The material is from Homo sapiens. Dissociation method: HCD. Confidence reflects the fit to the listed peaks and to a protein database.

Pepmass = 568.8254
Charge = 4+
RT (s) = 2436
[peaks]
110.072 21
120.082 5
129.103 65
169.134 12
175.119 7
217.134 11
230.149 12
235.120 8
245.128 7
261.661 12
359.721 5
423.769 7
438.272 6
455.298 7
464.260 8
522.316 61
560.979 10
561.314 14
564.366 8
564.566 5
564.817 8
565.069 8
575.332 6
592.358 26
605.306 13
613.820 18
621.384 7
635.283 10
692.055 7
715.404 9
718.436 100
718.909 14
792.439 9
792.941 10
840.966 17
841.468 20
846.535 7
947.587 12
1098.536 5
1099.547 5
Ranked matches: {"KAALAHPFFQDVTKPVPHLR": 0.99}
PTMs: none; Explained intensity: 83%; Protein match: Cyclin-dependent kinase 2 (CDK2, P24941); Species: Homo sapiens; Order not shown by the fragments: A2-A5, F9-D11, P17-L19
Assignments:
110.072 → imm(H)
120.082 → imm(F)
175.119 → y(1)
217.134 → internal PF-CO
230.149 → internal TK
235.120 → internal HP
245.128 → internal PF
261.661 → y(4)²⁺
359.721 → y(6)²⁺
423.769 → y(7)²⁺
438.272 → b(5)-NH3
455.298 → b(5)
522.316 → y(4)
560.979 → y(14)³⁺
561.314 → y(14)³⁺ 13C
564.366 → a(6)
564.566 → prec-NH3⁴⁺
564.817 → prec-NH3⁴⁺ 13C
565.069 → prec-NH3⁴⁺ 13C2
575.332 → b(6)-NH3
592.358 → b(6)
605.306 → b(11)-NH3²⁺
613.820 → b(11)²⁺
621.384 → y(5)
635.283 → internal PFFQD
715.404 → y(19)³⁺
718.436 → y(6)
718.909 → y(12)²⁺
792.439 → y(13)²⁺
792.941 → y(13)²⁺ 13C
840.966 → y(14)²⁺
841.468 → y(14)²⁺ 13C
846.535 → y(7)
947.587 → y(8)